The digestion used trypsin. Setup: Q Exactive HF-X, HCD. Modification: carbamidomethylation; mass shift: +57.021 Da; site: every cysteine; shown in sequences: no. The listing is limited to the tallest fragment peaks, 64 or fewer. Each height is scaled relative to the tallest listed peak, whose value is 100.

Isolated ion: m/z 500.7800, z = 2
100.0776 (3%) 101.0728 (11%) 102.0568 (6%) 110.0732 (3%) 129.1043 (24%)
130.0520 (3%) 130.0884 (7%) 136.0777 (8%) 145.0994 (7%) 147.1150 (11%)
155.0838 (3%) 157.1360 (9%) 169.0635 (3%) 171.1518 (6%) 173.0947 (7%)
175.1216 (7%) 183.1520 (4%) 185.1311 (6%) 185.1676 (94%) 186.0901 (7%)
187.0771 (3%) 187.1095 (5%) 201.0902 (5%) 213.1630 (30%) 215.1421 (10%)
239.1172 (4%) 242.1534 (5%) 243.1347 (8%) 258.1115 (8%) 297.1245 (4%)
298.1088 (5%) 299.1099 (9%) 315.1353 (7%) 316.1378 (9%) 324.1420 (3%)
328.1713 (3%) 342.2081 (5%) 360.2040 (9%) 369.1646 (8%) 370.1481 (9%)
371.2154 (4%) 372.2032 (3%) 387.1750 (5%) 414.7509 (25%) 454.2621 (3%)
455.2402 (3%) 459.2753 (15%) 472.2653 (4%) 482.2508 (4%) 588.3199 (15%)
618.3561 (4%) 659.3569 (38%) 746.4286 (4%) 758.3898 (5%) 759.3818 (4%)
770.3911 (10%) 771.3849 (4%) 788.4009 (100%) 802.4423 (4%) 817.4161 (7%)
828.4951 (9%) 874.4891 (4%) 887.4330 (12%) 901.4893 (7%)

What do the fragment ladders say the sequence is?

The uncharged mass of the precursor at m/z 500.7800 (2+) is 999.545 Da.

The y-ion series, read from the C-terminus, with a start of 19.018 (water plus a proton):
y1 175.1216: +156.1038 = R
y3 360.2040: +185.0824 = a gap that fits A + N, or G + Q (order open)
y4 459.2753: +99.0713 = V
y5 588.3199: +129.0446 = E
y6 659.3569: +71.0370 = A
y7 788.4009: +129.0440 = E
y8 901.4893: +113.0884 = L/I
From the final y ion to the full peptide (MH+): 99.06 = V

b-ion ladder, read starting at the N-terminus, from a single proton (1.007):
b2 213.1630: +212.1557 = a gap that fits L/I + V (order open)
b3 342.2081: +129.0451 = E

Combined: VLEAEV[gap 185.0824]R. These steps give only the mass of each gap. L = Leu or Ile.

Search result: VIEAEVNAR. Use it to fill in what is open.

- NA: calculated 185.080, observed 185.0824
Its calculated mass is 999.535 Da, and the precursor gives 999.545.

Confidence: 0.99
Identified fragments:
788.4009,y7
185.1676,a2
659.3569,y6
213.1630,b2
459.2753,y4
588.3199,y5
770.3911,y7-H2O
360.2040,y3
901.4893,y8
186.0901,int. NA
175.1216,y1
173.0947,int. EA-CO
102.0568,E immonium
201.0902,int. EA
342.2081,b3